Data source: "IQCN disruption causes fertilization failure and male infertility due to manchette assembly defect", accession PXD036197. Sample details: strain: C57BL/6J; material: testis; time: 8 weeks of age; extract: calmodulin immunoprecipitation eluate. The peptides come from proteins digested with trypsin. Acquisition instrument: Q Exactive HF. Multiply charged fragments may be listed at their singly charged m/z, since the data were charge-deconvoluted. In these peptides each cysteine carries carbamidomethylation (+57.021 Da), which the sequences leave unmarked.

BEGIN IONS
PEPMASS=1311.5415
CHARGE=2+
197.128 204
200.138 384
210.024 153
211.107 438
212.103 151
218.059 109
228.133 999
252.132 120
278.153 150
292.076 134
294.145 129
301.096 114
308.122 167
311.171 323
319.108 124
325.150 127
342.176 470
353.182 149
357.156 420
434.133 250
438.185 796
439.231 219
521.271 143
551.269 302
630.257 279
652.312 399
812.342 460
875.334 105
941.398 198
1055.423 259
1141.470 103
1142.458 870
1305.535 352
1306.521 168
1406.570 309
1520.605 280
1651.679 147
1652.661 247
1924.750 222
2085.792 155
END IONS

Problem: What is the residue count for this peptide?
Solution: A total of 22 residues.

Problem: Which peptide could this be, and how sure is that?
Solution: NLNPVCGTDMNTYSNECTLCMK (99%)

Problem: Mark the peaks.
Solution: y2+ (278.15), y3+ (438.19), y4+ (551.27), y5+ (652.31), y6+ (812.34), y7+ (941.40), y8+ (1055.42), y9+ (1142.46), y10+ (1305.54), y11+ (1406.57), y12+ (1520.61), y13+ (1651.68), y16+ (1924.75), b2+ (228.13), b3+ (342.18), b4+ (439.23), y14-NH3++ (875.33), b2-NH3+ (211.11), b3-NH3+ (325.15), b5-NH3+ (521.27), a2+ (200.14), internal PV (197.13), internal NP (212.10), internal CG (218.06), internal CM (292.08), internal CGT-H2O (301.10), internal NPV (311.17), internal CGT (319.11), internal PVC (357.16), internal CGTD (434.13), internal PVCGTD (630.26)

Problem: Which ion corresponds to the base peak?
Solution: It is b2+ at m/z 228.133: the first 2 residues (NL), charge 1+.

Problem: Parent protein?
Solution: Serine protease inhibitor Kazal-type 2 (Spink2, Q8BMY7), residues 49 to 70.

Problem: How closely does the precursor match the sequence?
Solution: The error is -0.2 ppm relative to the theoretical m/z of 1311.5417.

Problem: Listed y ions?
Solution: y2, y3, y4, y5, y6, y7, y8, y9, y10, y11, y12, y13 and y16.